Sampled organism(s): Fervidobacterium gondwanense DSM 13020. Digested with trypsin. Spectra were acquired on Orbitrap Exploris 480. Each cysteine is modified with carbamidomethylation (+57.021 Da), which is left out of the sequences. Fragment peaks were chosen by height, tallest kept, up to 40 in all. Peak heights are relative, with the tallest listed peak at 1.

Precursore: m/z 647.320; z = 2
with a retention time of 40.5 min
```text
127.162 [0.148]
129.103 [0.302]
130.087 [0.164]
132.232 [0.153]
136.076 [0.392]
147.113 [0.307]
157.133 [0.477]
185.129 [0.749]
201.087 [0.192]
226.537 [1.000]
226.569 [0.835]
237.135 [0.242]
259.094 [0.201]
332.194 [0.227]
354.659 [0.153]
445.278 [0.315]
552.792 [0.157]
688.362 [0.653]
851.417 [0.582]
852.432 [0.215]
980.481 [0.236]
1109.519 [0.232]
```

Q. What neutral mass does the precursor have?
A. Neutral mass: 1292.625 Da; formula: (m/z − 1.00728) × 2.

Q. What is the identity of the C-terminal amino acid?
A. Lysine, i.e. K.

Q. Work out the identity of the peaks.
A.
147.11 y1 +K
332.19 y4 +GGA
445.28 y5 +L
688.36 y8 +GAD
851.42 y9 +Y
980.48 y10 +E
1109.52 y11 +E
185.13 b2 +LA
129.10 y1-H2O
130.09 y1-NH3
157.13 a2
201.09 int AE
259.09 int EE
136.08 immonium Y

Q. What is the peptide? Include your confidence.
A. LAEEYGADLGGAK
Est. probability: 0.99

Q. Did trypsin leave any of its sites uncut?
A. There are none.

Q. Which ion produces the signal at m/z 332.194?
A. At m/z 332.194: y4, corresponding to the last 4 residues (GGAK), charge 1+.

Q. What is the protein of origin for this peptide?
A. Fructose-bisphosphate aldolase (SAMN02745226_01808, A0A1M7TBZ8), residues 226 to 238.

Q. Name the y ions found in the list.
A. y1, y4, y5, y8, y9, y10 and y11.